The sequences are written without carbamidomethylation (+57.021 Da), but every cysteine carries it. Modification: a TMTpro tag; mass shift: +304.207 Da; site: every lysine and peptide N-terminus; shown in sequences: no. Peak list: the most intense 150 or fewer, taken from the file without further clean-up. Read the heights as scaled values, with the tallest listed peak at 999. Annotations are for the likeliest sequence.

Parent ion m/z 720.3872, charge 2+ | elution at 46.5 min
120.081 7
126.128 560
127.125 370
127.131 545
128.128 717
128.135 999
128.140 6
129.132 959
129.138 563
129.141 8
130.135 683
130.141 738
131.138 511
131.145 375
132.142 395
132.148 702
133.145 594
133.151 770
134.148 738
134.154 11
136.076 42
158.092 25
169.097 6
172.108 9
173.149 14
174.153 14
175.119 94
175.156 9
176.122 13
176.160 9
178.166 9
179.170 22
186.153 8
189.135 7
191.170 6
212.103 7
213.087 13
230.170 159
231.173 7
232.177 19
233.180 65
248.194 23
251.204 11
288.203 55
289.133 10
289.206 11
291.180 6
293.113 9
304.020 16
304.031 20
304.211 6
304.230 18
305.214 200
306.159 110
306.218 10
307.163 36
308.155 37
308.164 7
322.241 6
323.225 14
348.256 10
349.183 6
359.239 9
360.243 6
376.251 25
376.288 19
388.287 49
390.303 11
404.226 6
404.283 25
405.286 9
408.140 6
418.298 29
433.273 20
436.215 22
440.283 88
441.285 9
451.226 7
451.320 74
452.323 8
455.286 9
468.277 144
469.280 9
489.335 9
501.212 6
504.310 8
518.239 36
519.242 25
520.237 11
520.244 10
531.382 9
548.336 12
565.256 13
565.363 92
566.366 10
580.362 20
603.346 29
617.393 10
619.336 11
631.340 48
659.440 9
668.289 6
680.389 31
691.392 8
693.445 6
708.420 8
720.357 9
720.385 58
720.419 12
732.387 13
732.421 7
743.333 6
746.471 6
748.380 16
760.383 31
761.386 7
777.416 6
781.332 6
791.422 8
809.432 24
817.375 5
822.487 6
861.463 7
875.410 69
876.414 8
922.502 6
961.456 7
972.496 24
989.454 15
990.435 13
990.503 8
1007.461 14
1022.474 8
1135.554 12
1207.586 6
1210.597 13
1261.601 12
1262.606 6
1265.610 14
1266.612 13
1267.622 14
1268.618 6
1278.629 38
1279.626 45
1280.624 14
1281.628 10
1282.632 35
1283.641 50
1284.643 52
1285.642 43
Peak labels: 175.119 [y1], 349.183 [y3], 436.215 [y4], 565.256 [y5], 781.332 [y7], 1022.474 [y9], 418.298 [b1], 531.382 [b2], 659.440 [b3], 746.471 [b4], 158.092 [y1-17], 390.303 [a1], 720.385 [precursor^2], 305.214 [whole tag], 126.128 [tag reporter], 127.125 [tag reporter], 127.131 [tag reporter], 128.128 [tag reporter], 128.135 [tag reporter], 128.140 [tag reporter], 129.132 [tag reporter], 129.138 [tag reporter], 129.141 [tag reporter], 130.135 [tag reporter], 130.141 [tag reporter], 131.138 [tag reporter], 131.145 [tag reporter], 132.142 [tag reporter], 132.148 [tag reporter], 133.145 [tag reporter], 133.151 [tag reporter], 134.148 [tag reporter], 134.154 [tag reporter], 176.122 [y1 13C], 306.218 [whole tag 13C]
Assignment: LLQSEESSSR
Assignment confidence: 0.90
Alternatives: none close
PTMs: only the fixed ones; Formula: C53[13C]7H103N15[15N]2O23; Monoisotopic mass: 1438.7588 Da; Precursor error: +0.7 ppm; Bonds covered: 8 of 9; Precursor neutral mass: 1438.760 Da; Residues the ladder does not order: none
Another precursor seems to contribute: ANEEELK, charge 2, m/z 720.91; its peaks: 451.320 [y1], 619.336 [b3], 693.445 [y3], 748.380 [b4], 822.487 [y4], 990.503 [b6]

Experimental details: Derived from Rattus norvegicus. Digest: trypsin. Peptides were fragmented with HCD and the spectra were recorded on Q Exactive HF.